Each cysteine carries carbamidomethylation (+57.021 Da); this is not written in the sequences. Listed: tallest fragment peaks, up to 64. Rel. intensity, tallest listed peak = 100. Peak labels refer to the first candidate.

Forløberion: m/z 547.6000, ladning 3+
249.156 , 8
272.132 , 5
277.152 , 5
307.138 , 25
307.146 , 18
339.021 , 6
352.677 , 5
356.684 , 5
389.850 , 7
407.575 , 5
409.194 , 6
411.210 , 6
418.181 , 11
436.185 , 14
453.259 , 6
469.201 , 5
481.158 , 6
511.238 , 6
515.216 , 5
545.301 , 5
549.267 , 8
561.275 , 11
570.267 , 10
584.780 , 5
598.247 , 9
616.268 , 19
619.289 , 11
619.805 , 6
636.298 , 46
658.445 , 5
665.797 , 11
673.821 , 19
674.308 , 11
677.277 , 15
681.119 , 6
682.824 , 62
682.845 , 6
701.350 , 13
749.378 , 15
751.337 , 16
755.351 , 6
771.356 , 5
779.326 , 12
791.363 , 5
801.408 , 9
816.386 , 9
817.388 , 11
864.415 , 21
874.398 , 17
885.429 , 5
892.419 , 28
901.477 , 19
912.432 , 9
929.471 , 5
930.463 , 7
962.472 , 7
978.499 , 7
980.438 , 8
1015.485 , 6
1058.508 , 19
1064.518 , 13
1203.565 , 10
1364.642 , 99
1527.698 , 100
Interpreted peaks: 249.156 (a2), 272.132 (DR internal), 277.152 (b2), 307.146 (y2), 418.181 (y3-H2O), 436.185 (y3), 515.216 (QDRD internal), 549.267 (y4), 561.275 (y9(2+)), 636.298 (y5), 673.821 (y11-H2O(2+)), 674.308 (y11-NH3(2+)), 682.824 (y11(2+)), 749.378 (y6), 755.351 (y12-H2O(2+)), 791.363 (b6), 864.415 (a7), 874.398 (b7-H2O), 892.419 (b7), 1364.642 (y11), 1527.698 (y12)
Hits:
* LYQDRDTISIECK (99%)
Error: -5.7 ppm; Cleavages seen: 9 of 12; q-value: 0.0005; Protein: Sushi domain-containing protein (A0A8D0ALH5); Protein positions: 202-214

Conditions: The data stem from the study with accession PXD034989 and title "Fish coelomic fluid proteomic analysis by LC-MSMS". Cleaved with trypsin. MS used: timsTOF Pro.